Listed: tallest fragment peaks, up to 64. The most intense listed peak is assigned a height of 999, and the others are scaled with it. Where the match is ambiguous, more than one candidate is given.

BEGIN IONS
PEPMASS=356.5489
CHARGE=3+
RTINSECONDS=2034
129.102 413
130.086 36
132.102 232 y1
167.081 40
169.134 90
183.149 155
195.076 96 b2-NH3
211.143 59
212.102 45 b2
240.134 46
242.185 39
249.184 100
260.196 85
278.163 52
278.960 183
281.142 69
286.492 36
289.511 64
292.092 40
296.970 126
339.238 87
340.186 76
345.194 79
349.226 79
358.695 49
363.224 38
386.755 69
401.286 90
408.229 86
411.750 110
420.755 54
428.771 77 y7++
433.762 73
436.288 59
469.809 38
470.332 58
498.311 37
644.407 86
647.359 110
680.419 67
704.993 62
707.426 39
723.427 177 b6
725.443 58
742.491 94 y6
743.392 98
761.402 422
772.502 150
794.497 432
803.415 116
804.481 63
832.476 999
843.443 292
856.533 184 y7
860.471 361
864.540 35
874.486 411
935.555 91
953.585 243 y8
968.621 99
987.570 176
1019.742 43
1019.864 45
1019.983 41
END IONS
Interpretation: NPNLRKNVL [0.90]
Molecular formula: C46H82N16O13; Calculated monoisotopic mass: 1066.6247 Da; Matched intensity: 14%; Cleavages seen: 5 of 8; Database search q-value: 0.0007; Protein match: Transcription elongation factor A protein 1 (TCEA1, P23193); Position in protein: 203-211; Species: Homo sapiens; Observed mass: 1066.625 Da; Order not shown by the fragments: L4-K6, N7-V8

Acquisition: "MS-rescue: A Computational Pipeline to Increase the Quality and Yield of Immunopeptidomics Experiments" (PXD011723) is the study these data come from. Biological source: Homo sapiens. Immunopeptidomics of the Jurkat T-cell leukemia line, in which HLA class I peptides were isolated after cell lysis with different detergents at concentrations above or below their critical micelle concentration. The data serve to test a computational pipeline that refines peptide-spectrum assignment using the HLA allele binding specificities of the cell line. Take into account that no protease digestion was applied to these peptides. Spectra from Orbitrap Fusion Lumos.